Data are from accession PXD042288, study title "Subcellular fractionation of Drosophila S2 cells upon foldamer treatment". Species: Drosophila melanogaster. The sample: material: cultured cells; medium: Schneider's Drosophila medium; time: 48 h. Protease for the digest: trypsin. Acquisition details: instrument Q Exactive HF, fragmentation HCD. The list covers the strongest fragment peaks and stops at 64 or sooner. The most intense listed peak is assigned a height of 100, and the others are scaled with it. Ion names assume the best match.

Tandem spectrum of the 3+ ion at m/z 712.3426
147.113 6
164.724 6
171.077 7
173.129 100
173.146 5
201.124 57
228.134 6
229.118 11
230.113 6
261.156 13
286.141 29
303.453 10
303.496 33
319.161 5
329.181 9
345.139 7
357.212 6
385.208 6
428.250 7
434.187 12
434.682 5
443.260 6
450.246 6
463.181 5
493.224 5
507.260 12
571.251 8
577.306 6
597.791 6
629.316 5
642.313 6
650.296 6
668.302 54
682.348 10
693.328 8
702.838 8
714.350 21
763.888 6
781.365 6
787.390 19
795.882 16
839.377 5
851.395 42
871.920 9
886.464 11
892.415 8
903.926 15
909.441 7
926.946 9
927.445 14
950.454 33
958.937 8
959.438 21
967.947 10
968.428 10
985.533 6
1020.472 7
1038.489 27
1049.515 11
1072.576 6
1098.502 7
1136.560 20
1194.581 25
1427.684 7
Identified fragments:
147.113 → y1
261.156 → y3
507.260 → y5
693.328 → y7
851.395 → y9
950.454 → y10
1049.515 → y11
1136.560 → y12
1427.684 → y15
714.350 → y15^2
795.882 → y16^2
903.926 → y18^2
967.947 → y19^2
201.124 → b2
329.181 → b3
443.260 → y5-CH4SO
787.390 → y9-CH4SO
886.464 → y10-CH4SO
985.533 → y11-CH4SO
682.348 → y15-CH4SO^2
763.888 → y16-CH4SO^2
871.920 → y18-CH4SO^2
958.937 → y19-H2O^2
959.438 → y19-NH3^2
173.129 → a2
228.134 → int(VQ)
230.113 → int(QT)
345.139 → int(QTD)
357.212 → int(VVGT)
577.306 → int(PGHSVV)
Interpretation: TVQTDYPGHSVVGTADM[Oxidation]VGGK (99%)
PTMs: oxidation on M17 | Molecular formula: C90H143N25O33S | Precursor error: +2.8 ppm | Intensity explained: 58% | Taxon: Drosophila melanogaster | Neutral mass: 2134.006 Da | Order not fixed by the main ion series: T1-V2, T4-D5, P7-H9, G13-T14, A15-D16, M17-V18